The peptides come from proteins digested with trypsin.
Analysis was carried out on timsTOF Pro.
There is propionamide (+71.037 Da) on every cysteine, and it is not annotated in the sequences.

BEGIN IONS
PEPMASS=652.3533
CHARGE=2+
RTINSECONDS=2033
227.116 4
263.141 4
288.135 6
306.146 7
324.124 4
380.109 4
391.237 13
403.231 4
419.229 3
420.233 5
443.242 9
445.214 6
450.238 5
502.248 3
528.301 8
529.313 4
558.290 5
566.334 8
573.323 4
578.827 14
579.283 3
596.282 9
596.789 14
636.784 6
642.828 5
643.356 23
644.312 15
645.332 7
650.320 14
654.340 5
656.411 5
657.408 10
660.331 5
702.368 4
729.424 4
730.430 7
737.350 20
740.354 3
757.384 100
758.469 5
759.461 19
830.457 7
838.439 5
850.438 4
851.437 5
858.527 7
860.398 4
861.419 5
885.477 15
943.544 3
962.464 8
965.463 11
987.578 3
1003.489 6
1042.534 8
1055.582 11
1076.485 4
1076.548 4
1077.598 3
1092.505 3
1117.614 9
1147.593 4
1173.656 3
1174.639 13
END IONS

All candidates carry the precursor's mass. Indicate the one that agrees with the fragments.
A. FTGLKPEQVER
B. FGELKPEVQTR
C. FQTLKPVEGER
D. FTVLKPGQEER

Candidate A: FTGLKPEQVER. b and y ions matched in the spectrum: 10 for A, 1 for B, 1 for C and 3 for D.

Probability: 0.99
What each peak is: y3 at 403.231, y5 at 660.331, y6 at 757.384, y7 at 885.477, y7++ at 443.242, y9 at 1055.582, y9++ at 528.301, y10++ at 578.827, b3 at 306.146, b4 at 419.229, y6-NH3 at 740.354, b3-H2O at 288.135, b5-H2O at 529.313, a4 at 391.237, prec-H2O++ at 643.356